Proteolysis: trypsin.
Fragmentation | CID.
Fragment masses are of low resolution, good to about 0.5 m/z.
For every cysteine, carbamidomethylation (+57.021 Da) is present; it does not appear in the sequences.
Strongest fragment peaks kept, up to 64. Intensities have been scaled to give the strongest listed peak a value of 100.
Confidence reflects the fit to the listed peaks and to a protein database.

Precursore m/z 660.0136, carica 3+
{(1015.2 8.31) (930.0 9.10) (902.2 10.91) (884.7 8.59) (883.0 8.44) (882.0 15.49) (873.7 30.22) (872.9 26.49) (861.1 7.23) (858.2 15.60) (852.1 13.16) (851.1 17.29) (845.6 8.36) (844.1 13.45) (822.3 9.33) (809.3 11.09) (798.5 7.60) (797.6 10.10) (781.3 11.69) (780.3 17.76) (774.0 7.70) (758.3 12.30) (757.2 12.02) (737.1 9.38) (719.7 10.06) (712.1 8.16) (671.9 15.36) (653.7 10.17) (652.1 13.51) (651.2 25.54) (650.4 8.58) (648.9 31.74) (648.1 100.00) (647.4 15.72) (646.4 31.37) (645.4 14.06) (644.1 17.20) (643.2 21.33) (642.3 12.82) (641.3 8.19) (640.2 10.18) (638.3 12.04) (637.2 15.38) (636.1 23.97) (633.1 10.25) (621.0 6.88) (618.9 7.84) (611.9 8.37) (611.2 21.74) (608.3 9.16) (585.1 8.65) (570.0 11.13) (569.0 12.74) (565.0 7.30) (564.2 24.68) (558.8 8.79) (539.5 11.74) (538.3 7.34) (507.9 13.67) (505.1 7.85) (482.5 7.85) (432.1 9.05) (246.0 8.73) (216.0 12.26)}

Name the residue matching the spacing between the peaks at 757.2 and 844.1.
Observed 86.9, residue mass 87.0, matched to serine (S).

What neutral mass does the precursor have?
From (m/z − 1.00728) × 3 we get 1977.019 Da.

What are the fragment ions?
y2 +AR 246.0 | y4 +SV 432.1 | y6 +GM[Oxidation] 636.1 | y7 +T 737.1 | y8 +N 851.1 | y9²⁺ +L 482.5 | y12²⁺ +SGL 611.2 | y17²⁺ 882.0 | b2 +SQ 216.0 | b7 757.2 | b8 +S 844.1 | b11²⁺ +GLL 564.2 | b12²⁺ +N 621.0 | b13²⁺ +T 671.9 | b15²⁺ +GM[Oxidation] 774.0 | b18²⁺ +SVA 902.2 | y6-NH3 618.9

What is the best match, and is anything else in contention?
SQSVEIISGLLNTGM[Oxidation]SVAR
How sure: 99%

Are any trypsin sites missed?
Missed sites: 0.

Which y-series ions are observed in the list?
y2, y4, y6, y7, y8, y9, y12 and y17.

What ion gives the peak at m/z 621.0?
m/z 621.0 is identified as b12²⁺, representing the first 12 residues (SQSVEIISGLLN), charge 2+.